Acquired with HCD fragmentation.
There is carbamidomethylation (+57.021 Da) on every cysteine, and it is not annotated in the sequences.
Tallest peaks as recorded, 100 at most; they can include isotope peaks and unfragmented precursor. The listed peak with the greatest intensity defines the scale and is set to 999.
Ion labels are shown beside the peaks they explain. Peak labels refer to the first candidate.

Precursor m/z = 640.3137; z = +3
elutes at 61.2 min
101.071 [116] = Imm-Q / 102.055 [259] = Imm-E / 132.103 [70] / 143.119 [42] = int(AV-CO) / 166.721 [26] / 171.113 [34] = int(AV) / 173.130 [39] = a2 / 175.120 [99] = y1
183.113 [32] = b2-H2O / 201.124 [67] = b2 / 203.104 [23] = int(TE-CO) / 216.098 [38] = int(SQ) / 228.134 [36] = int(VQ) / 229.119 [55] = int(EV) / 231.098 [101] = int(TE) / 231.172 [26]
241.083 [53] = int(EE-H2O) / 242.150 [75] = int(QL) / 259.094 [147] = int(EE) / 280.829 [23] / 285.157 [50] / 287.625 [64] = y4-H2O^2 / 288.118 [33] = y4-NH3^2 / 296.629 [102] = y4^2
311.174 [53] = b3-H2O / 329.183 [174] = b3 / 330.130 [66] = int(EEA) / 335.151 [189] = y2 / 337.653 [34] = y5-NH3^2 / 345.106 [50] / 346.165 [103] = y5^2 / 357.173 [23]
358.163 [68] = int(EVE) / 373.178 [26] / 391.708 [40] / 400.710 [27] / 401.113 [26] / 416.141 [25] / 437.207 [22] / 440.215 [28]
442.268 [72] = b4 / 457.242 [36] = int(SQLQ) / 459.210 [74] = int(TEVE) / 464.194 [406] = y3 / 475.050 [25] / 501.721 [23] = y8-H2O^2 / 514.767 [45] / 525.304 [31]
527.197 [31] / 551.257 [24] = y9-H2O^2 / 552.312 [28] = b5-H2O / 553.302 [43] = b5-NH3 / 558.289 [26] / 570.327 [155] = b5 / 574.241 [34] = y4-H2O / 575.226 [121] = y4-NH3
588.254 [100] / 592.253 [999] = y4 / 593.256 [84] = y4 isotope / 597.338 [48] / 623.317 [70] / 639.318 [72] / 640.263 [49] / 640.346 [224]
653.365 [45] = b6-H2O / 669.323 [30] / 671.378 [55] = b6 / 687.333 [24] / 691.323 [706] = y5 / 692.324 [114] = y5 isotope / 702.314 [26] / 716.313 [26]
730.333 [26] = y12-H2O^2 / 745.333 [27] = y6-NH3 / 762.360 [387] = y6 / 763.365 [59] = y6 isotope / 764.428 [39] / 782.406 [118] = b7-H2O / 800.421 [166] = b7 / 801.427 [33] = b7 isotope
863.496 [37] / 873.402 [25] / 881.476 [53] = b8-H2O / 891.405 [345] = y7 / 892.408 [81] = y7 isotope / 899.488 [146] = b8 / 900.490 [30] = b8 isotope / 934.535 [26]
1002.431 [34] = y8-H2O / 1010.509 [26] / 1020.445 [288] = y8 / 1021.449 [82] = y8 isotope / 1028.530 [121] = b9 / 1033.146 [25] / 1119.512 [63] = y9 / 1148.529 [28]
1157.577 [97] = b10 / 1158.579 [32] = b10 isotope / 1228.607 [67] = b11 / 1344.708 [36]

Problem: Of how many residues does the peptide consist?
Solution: It contains 16 residues.

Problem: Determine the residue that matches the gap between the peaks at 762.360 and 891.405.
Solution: Gap of 129.045 observed, consistent with residue mass 129.043 for glutamate (E).

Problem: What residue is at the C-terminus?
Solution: Arginine [R].

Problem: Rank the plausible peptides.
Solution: LSQLQTEVEEAVQECR (firm, 99%)

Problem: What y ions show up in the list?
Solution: y1, y2, y3, y4, y5, y6, y7, y8 and y9.

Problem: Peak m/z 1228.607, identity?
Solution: For m/z 1228.607, the assignment is b11: the first 11 residues (LSQLQTEVEEA), charge 1+.